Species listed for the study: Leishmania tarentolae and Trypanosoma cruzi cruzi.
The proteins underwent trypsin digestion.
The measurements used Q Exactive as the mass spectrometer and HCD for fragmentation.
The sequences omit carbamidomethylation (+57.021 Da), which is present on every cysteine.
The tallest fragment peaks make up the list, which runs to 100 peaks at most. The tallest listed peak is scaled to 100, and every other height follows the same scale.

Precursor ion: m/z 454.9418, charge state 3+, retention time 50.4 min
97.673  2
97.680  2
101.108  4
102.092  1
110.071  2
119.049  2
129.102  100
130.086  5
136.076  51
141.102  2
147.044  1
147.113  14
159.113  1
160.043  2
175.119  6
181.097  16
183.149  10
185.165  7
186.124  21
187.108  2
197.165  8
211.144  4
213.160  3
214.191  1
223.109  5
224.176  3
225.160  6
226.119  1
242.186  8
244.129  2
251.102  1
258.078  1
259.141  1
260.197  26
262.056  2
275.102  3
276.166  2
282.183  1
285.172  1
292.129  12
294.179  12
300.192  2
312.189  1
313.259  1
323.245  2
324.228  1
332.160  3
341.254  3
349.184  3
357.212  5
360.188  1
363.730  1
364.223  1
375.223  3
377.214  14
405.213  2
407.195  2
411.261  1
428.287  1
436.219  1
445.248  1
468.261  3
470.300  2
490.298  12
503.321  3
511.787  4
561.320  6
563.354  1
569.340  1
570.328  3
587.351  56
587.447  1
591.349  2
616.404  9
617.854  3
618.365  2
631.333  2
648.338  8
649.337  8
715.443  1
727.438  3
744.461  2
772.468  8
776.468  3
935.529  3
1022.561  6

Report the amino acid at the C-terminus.
Residue: arginine (R).

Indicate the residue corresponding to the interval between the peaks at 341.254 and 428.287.
The residue matching the gap of 87.033 is serine (S), residue mass 87.032.

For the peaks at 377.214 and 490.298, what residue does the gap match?
Here the gap is 113.084, a match for leucine or isoleucine (L/I) with its residue mass of 113.084.

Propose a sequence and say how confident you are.
KLVSYGKPLTTR
Estimated probability: 0.99

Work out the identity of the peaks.
ion	m/z
y1	175.119
y2	276.166
y3	377.214
y4	490.298
y5	587.351
y5^2	294.179
y6	715.443
y7	772.468
y8	935.529
y9	1022.561
y9^2	511.787
y10^2	561.320
b2	242.186
b3	341.254
b4	428.287
b5	591.349
b7	776.468
y2-17	259.141
y3-17	360.188
y5-18	569.340
y5-17	570.328
y5-18^2	285.172
b2-18	224.176
b2-17	225.160
b3-18	323.245
b3-17	324.228
b4-17	411.261
a1	101.108
a2	214.191
a3	313.259
a5	563.354
internal VS-28	159.113
internal PL-28	183.149
internal LV-28	185.165
internal GK	186.124
internal VS	187.108
internal PL	211.144
internal LV	213.160
internal SY-28	223.109
internal SY	251.102
internal LVS-18	282.183
internal LVS	300.192
internal PLT	312.189
internal YGK	349.184
internal VSYG	407.195
internal SYGK	436.219
imm. Y	136.076

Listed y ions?
y1, y2, y3, y4, y5, y6, y7, y8, y9 and y10.

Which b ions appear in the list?
b2, b3, b4, b5 and b7.